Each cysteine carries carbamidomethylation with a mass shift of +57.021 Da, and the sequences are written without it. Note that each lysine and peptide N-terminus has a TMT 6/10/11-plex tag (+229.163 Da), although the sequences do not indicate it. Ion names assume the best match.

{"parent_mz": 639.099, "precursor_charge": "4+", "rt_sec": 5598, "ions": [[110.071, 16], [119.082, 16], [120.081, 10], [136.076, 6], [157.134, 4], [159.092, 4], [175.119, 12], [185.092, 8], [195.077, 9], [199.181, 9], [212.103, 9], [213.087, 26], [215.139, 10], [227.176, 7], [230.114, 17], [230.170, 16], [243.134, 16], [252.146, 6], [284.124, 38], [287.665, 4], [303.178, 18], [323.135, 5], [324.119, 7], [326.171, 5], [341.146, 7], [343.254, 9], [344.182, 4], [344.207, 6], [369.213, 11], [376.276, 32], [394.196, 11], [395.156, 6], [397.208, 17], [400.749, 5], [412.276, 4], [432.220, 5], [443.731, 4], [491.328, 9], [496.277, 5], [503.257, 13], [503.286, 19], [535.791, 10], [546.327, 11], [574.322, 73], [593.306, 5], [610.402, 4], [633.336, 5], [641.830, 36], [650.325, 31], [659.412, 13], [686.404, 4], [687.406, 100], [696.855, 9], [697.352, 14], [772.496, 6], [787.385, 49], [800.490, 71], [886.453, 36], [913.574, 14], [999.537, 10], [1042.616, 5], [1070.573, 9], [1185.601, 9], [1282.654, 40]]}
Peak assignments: 175.119 y1 | 303.178 y2 | 432.220 y3 | 503.257 y4 | 650.325 y5 | 787.385 y6 | 394.196 y6²⁺ | 886.453 y7 | 443.731 y7²⁺ | 999.537 y8 | 1070.573 y9 | 535.791 y9²⁺ | 1185.601 y10 | 593.306 y10²⁺ | 1282.654 y11 | 641.830 y11²⁺ | 343.254 b1 | 503.286 b2 | 574.322 b3 | 687.406 b4 | 800.490 b5 | 913.574 b6 | 1042.616 b7 | 696.855 y12-H2O²⁺ | 697.352 y12-NH3²⁺ | 546.327 a3 | 659.412 a4 | 772.496 a5 | 185.092 internal PD-CO | 199.181 internal LL-CO | 212.103 internal TQ-H2O | 213.087 internal PD | 215.139 internal LE-CO | 227.176 internal LL | 230.114 internal TQ | 243.134 internal LE | 284.124 internal PDA | 326.171 internal LET-H2O | 341.146 internal QPD | 344.182 internal LET | 397.208 internal PDAI | 496.277 internal PDAIV | 633.336 internal PDAIVH | 110.071 immonium H | 120.081 immonium F | 230.170 cleaved tag
Best hit: LCALLLETQPDAIVHFAEQR
Assignment confidence: 99%
Molecular formula: C111[13C]4H186N29[15N]O33S
Calculated monoisotopic mass: 2552.3624 Da
Intensity explained: 86%
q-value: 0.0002
Source protein: SqdB (sqdB, Q54734)
Protein's organism: Synechococcus elongatus
Observed mass: 2552.367 Da
Order taken from the database: T8-Q9

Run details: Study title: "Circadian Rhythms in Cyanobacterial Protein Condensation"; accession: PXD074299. The origin of the sample is Synechococcus elongatus PCC 7942 = FACHB-805. Pellet and supernatant proteins chloroform-methanol extracted, trypsin digested, TMT labelled and fractionated; nano C18 Reprosil column, 180 min ACN gradient, Orbitrap Fusion Lumos DDA top20 HCD. Conditions of this sample: strain: PCC 7942; time: dawn; extract: soluble supernatant fraction. Enzyme: trypsin. Run on Orbitrap Fusion Lumos, fragmented with HCD.